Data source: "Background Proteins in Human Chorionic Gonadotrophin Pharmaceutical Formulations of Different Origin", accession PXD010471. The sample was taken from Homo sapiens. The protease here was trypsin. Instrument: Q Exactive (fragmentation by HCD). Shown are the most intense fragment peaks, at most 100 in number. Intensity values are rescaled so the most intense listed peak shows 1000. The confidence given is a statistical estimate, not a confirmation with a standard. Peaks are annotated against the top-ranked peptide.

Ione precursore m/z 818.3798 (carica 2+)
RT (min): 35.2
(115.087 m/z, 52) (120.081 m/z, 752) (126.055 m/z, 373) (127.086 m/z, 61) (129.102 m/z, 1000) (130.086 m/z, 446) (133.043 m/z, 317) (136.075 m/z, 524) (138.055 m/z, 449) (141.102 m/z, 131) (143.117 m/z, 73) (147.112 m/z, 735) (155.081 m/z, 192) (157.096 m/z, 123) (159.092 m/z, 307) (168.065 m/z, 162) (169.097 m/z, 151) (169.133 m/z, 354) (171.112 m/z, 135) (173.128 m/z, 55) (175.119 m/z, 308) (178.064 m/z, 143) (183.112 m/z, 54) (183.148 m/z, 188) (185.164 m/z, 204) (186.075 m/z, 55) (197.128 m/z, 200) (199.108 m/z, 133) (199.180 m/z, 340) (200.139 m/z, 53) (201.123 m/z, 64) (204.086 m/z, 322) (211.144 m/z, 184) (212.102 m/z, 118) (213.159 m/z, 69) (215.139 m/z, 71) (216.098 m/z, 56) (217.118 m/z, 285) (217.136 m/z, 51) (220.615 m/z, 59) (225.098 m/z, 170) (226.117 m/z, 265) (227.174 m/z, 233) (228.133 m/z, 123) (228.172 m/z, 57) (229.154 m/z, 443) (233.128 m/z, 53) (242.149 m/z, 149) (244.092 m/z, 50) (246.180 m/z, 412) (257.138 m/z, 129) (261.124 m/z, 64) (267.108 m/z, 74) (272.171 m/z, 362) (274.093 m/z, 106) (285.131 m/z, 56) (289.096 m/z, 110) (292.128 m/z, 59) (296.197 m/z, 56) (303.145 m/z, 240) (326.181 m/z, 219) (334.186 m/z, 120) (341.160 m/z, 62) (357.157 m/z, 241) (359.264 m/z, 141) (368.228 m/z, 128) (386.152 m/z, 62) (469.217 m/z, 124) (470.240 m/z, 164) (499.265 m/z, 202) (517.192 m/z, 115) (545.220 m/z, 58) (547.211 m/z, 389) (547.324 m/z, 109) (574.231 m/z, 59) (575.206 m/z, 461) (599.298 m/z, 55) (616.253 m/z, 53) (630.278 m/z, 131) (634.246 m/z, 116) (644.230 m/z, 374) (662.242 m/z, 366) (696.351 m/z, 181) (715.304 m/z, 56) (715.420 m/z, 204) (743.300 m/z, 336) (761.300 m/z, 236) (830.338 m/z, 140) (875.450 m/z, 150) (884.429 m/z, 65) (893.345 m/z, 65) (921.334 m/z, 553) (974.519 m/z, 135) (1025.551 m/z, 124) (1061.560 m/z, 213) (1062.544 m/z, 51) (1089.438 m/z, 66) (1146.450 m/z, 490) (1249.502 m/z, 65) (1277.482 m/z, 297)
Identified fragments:
120.081	F immonium
129.102	y1-H2O+
130.086	y1-NH3+
133.043	C(cam) immonium
147.112	y1+
226.117	int PAG
228.172	y2-H2O+
229.154	y2-NH3+
246.180	y2+
357.157	int VC[Carbamidomethyl]P
359.264	y3+
386.152	int C[Carbamidomethyl]PAG
470.240	int PAGMI
545.220	b9++
547.211	a4+
547.324	y5+
575.206	b4+
634.246	a5+
644.230	b5-H2O+
662.242	b5+
715.420	y7+
743.300	b6-H2O+
761.300	b6+
875.450	y8+
893.345	a7+
921.334	b7+
974.519	y9+
1061.560	y10+
1089.438	b9+
1146.450	b10+
1249.502	a11+
1277.482	b11+
Match: C[Pyro-carbamidomethyl]FFHSVC[Carbamidomethyl]PAGMIVK
Assignment confidence: leaning, 70%
Not ruled out: something else, doubtful, 30%